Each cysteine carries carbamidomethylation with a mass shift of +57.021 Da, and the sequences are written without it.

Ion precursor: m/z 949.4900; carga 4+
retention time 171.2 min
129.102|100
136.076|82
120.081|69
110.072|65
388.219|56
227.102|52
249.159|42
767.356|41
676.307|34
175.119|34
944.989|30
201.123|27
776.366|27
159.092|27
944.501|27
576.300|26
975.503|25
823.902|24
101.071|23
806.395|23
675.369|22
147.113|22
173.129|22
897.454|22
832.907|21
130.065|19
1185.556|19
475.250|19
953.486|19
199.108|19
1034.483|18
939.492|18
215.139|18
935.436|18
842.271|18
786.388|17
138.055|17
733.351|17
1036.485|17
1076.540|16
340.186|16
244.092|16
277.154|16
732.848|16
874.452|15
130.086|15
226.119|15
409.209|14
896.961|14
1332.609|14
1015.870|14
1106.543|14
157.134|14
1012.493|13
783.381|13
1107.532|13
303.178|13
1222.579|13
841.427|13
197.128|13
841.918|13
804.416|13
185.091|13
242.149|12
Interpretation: RAPSVANVGSHCDLSLKIPEISIQDMTAQVTSPSGK with an M+1 precursor, probability 0.90
Theoretical neutral mass: 3792.9139 Da; Precursor neutral mass: 3793.931 Da (M+1 peak)
Fragment assignments:
- imm Q, 101.071
- imm H, 110.072
- y1-H2O, 129.102
- y1-NH3, 130.086
- y1, 147.113
- b7-NH3²⁺, 340.186
- y4, 388.219
- y5, 475.250
- y6, 576.300
- y7, 675.369
- b13²⁺, 676.307
- b14²⁺, 732.848
- b14²⁺ M+1, 733.351
- b15-H2O²⁺, 767.356
- b15²⁺, 776.366
- y8-NH3, 786.388
- b16-H2O²⁺, 823.902
- b16²⁺, 832.907
- y9, 874.452
- b17²⁺, 896.961
- b10, 939.492
- b18-H2O²⁺, 944.501
- prec-NH3⁴⁺, 944.989
- b18²⁺, 953.486
- y10, 975.503
- b11, 1076.540
- y11, 1106.543
- y13-NH3, 1332.609

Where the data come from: The biological source of the sample is Homo sapiens. Sample details: material: primary fibroblasts; treatment: untreated control; extract: cytoplasmic fraction; method: LC-MS/MS data-dependent, Q Exactive, label-free. The proteins had been digested by trypsin. Fragmentation = HCD.